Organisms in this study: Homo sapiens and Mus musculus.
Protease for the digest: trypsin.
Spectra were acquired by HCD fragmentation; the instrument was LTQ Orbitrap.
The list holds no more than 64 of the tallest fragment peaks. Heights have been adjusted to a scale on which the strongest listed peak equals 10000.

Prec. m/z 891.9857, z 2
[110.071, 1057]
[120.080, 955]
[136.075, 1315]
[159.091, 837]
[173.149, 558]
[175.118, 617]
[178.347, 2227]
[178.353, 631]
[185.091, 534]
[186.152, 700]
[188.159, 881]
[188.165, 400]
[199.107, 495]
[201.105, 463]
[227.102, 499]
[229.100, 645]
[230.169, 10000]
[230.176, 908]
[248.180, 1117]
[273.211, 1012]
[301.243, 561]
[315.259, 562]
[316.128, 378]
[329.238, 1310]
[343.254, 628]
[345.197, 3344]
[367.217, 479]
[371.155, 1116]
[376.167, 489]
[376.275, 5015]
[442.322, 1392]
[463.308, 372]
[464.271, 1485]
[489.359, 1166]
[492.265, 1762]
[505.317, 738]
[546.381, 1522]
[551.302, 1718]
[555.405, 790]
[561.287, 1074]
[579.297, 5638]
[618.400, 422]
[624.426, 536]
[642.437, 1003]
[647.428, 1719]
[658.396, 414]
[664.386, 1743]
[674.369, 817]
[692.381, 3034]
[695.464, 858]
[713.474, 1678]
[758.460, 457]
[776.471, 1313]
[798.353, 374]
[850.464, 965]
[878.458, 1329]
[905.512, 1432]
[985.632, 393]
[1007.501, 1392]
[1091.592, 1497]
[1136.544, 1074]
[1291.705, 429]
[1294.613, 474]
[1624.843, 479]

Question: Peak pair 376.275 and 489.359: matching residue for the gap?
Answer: With a residue mass of 113.084, leucine or isoleucine (L/I) matches the gap of 113.084.

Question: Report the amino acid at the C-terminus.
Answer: Lysine (K)

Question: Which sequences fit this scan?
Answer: [TMT6plex]-DFSIWEETGLK[TMT6plex] (0.99)

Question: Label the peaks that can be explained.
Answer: 376.275 = y1 | 489.359 = y2 | 546.381 = y3 | 647.428 = y4 | 776.471 = y5 | 905.512 = y6 | 1091.592 = y7 | 1291.705 = y9 | 345.197 = b1 | 492.265 = b2 | 579.297 = b3 | 692.381 = b4 | 878.458 = b5 | 1007.501 = b6 | 1136.544 = b7 | 1294.613 = b9 | 758.460 = y5-H2O | 561.287 = b3-H2O | 674.369 = b4-H2O | 464.271 = a2 | 551.302 = a3 | 664.386 = a4 | 850.464 = a5 | 316.128 = internal WE | 120.080 = F immonium | 159.091 = W immonium | 230.169 = whole tag

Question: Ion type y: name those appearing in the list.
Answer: y1, y2, y3, y4, y5, y6, y7 and y9.

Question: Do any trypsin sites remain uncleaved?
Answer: None were missed.

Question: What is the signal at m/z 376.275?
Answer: m/z 376.275 represents y1, namely the last residue (K), charge 1+.

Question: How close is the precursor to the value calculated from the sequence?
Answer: Referenced to the computed m/z of 891.9875, the error is -2.1 ppm.